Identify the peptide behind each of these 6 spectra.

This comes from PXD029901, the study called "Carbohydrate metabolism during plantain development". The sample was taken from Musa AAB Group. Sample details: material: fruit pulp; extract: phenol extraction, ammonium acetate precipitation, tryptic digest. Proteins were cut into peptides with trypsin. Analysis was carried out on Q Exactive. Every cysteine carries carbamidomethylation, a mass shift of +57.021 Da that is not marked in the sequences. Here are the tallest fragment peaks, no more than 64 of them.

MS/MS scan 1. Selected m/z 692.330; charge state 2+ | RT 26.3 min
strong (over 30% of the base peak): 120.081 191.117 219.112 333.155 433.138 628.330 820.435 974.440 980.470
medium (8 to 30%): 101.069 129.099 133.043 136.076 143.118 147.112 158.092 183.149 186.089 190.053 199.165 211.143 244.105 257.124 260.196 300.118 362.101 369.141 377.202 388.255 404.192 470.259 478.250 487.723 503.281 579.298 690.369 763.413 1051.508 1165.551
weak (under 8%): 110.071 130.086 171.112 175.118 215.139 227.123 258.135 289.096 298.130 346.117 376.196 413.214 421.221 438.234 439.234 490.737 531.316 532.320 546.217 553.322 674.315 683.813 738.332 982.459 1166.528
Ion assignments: 147.112 -> y1; 377.202 -> y3; 478.250 -> y4; 579.298 -> y5; 763.413 -> y7; 820.435 -> y8; 980.470 -> y9; 490.737 -> y9^2+; 1051.508 -> y10; 1165.551 -> y11; 219.112 -> b2; 333.155 -> b3; 404.192 -> b4; 130.086 -> y1-NH3; 546.217 -> b5-H2O; 191.117 -> a2; 376.196 -> a4; 683.813 -> p-NH3^2+; 257.124 -> int ANA; 289.096 -> int ACG; 346.117 -> int NAC; 120.081 -> immonium F; 133.043 -> immonium C(cam)
Best match: FANACGAITTTEK (confidence 0.99)
Molecular formula: C58H94N16O21S

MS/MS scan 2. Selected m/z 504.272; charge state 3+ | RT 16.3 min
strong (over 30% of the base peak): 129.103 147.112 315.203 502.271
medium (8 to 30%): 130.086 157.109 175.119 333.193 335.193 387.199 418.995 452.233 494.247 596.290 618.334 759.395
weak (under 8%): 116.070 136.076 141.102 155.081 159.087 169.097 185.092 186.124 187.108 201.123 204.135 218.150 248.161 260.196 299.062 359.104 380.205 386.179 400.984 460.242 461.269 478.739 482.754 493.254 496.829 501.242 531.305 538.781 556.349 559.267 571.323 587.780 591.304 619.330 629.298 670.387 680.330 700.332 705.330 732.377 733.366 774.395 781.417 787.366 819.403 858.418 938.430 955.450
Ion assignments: 175.119 -> y1; 387.199 -> y3; 501.242 -> y4; 629.298 -> y5; 787.366 -> y7; 858.418 -> y8; 955.450 -> y9; 186.124 -> b2; 556.349 -> b5; 157.109 -> y1-H2O; 938.430 -> y9-NH3; 169.097 -> b2-NH3
Best match: KGEKLPAGTQNPDR (confidence 0.90)
Molecular formula: C63H107N21O22

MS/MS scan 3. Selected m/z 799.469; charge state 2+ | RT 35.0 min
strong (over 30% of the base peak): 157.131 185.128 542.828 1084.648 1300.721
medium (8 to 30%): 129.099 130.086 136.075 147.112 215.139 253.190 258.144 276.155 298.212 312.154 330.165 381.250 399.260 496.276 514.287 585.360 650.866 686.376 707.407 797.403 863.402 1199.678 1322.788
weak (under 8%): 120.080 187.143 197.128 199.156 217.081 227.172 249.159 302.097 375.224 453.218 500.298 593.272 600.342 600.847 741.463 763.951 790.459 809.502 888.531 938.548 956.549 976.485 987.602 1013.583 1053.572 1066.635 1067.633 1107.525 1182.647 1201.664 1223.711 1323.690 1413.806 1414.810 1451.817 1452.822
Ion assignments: 147.112 -> y1; 276.155 -> y2; 375.224 -> y3; 585.360 -> y5; 741.463 -> y6; 888.531 -> y7; 987.602 -> y8; 1084.648 -> y9; 542.828 -> y9^2+; 1199.678 -> y10; 600.342 -> y10^2+; 1300.721 -> y11; 650.866 -> y11^2+; 1413.806 -> y12; 707.407 -> y12^2+; 763.951 -> y13^2+; 185.128 -> b2; 298.212 -> b3; 399.260 -> b4; 514.287 -> b5; 1013.583 -> b9; 1223.711 -> b11; 1322.788 -> b12; 1451.817 -> b13; 130.086 -> y1-NH3; 258.144 -> y2-H2O; 1066.635 -> y9-H2O; 1067.633 -> y9-NH3; 1182.647 -> y10-NH3; 381.250 -> b4-H2O; 496.276 -> b5-H2O; 157.131 -> a2; 790.459 -> p-H2O^2+; 187.143 -> int LT-CO; 197.128 -> int PV; 215.139 -> int LT; 217.081 -> int TD; 312.154 -> int DPV; 330.165 -> int LTD; 500.298 -> int PVFR; 120.080 -> immonium F; 600.847 -> y10^2+ iso1; 1414.810 -> y12 iso1; 1452.822 -> b13 iso1
Best match: ALLTDPVFRPLVEK (confidence 0.99)
Molecular formula: C75H124N18O20

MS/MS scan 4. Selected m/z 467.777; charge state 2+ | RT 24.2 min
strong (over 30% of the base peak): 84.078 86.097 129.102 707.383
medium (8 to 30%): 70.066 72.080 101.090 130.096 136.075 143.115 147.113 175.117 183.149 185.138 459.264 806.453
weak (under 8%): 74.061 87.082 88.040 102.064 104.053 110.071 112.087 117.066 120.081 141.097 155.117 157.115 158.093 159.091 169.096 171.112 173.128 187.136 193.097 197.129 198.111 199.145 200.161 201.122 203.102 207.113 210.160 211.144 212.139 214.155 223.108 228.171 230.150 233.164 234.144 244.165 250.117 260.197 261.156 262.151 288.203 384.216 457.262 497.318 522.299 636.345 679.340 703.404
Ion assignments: 175.117 -> y1; 262.151 -> y2; 522.299 -> y4; 636.345 -> y5; 707.383 -> y6; 806.453 -> y7; 228.171 -> b2; 158.093 -> y1-NH3; 210.160 -> b2-H2O; 211.144 -> b2-NH3; 459.264 -> p-NH3^2+; 72.080 -> immonium V; 86.097 -> immonium L/I; 112.087 -> immonium R-NH3; 120.081 -> immonium F
Best match: KVANFLSR (confidence 0.99)
Molecular formula: C42H71N13O11

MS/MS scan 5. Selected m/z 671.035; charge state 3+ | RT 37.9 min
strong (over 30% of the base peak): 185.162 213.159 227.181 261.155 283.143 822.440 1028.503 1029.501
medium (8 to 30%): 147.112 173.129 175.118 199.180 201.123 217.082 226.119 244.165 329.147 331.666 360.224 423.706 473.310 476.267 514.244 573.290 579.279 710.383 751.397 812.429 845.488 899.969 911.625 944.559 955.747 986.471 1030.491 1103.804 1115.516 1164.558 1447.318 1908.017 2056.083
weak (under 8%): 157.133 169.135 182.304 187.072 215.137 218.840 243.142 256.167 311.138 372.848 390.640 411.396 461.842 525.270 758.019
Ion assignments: 147.112 -> y1; 261.155 -> y2; 360.224 -> y3; 473.310 -> y4; 751.397 -> y6; 822.440 -> y7; 899.969 -> y17^2+; 213.159 -> b2; 185.162 -> a2; 226.119 -> int PAG
Best match: VLPAGHLDATTLADYLVNK (confidence 0.90)
Molecular formula: C91H147N23O28

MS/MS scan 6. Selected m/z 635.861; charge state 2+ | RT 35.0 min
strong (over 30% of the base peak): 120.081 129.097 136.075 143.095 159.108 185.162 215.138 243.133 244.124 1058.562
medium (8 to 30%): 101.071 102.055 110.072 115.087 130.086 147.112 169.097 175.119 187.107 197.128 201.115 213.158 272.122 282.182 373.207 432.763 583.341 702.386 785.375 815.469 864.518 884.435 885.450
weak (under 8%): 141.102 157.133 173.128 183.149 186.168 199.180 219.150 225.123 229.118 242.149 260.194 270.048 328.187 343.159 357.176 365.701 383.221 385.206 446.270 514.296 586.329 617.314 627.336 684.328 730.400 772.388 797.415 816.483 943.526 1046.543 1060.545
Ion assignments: 147.112 -> y1; 260.194 -> y2; 446.270 -> y3; 702.386 -> y6; 815.469 -> y7; 943.526 -> y9; 1058.562 -> y10; 586.329 -> y11^2+; 213.158 -> b2; 328.187 -> b3; 385.206 -> b4; 130.086 -> y1-NH3; 185.162 -> a2; 627.336 -> p-NH3^2+; 242.149 -> int GAI; 357.176 -> int IDGA; 101.071 -> immonium Q; 186.168 -> a2 iso1
Best match: VIDGAIGAQWLK (confidence 0.99)
Molecular formula: C59H95N15O16